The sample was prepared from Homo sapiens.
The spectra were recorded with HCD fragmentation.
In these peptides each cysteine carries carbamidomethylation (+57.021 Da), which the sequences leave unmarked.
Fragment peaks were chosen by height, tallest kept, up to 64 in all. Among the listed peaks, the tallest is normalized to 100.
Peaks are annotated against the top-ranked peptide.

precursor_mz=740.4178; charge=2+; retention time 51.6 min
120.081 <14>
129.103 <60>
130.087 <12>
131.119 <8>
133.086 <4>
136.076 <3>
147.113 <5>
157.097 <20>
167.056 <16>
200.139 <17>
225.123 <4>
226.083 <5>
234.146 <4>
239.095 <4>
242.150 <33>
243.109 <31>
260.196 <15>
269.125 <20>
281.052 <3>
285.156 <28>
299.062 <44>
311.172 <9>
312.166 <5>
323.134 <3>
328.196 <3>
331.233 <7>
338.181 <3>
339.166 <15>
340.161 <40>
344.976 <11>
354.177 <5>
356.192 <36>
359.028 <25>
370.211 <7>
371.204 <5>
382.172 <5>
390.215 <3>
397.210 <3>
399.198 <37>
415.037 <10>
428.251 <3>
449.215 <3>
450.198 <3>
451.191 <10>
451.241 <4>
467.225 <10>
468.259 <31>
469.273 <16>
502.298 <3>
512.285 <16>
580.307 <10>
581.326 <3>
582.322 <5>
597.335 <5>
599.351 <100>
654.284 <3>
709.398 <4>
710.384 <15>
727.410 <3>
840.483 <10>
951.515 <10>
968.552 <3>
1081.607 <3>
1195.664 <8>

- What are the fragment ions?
  a1 129.103, b1 157.097, AK internal 200.139, LQ internal 242.150, QN internal 243.109, y2 260.196, PGN internal 269.125, b2 285.156, y3 331.233, PGNA internal 340.161, QNL internal 356.192, QLQ internal 370.211, a3 371.204, b3-NH3 382.172, b3 399.198, y4-NH3 428.251, PGNAK internal 468.259, y5 502.298, b4 512.285, y6-NH3 582.322, y6 599.351, y7-NH3 710.384, y7 727.410, y9 968.552

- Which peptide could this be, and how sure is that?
  (carb)-LQNLQLQPGNAKL [0.99]